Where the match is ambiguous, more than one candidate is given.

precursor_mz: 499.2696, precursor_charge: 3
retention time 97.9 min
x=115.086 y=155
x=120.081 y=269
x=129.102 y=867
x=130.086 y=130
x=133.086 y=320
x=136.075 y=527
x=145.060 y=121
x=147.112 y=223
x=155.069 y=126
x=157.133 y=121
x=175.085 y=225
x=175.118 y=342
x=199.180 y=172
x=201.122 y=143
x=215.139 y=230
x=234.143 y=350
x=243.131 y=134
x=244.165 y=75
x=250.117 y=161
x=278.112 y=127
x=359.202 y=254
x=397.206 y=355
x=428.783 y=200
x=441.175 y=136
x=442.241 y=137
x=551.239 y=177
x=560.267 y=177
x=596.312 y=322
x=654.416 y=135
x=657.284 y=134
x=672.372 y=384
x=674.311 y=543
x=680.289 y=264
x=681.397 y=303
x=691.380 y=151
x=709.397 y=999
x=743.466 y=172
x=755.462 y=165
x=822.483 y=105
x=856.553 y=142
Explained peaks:
147.112  y1
234.143  y2
397.206  y3
560.267  y4
674.311  y5
442.241  b4
596.312  b6
709.397  b7
822.483  b8
129.102  y1-H2O
130.086  y1-NH3
657.284  y5-NH3
691.380  b7-H2O
145.060  a2
681.397  a7
250.117  internal NY-CO
278.112  internal NY
441.175  internal NYY
136.075  Imm-Y
Best candidate: N[Deamidated]GLRPGLINYYSK
Probability correct: 90%
Lower-ranked matches: -
Monoisotopic mass: 1494.7831 Da
Error: +2.6 ppm
Matched intensity: 58%
Bond coverage: 8 of 12
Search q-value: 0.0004
From protein: Protein YIP5 (YIP5, P53108)
Position in protein: 87-99
Protein's organism: Saccharomyces cerevisiae
Observed mass: 1494.787 Da

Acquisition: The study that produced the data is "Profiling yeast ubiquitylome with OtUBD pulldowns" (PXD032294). organism=Saccharomyces cerevisiae. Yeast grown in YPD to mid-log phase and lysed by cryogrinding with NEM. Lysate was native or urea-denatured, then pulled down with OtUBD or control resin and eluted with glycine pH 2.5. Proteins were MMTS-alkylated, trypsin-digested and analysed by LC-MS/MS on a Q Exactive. The sample: material: whole cell lysate, affinity pulldown eluate; medium: YPD; time: mid-exponential phase. The protein sample was treated with trypsin for digestion. Spectra were acquired on Q Exactive.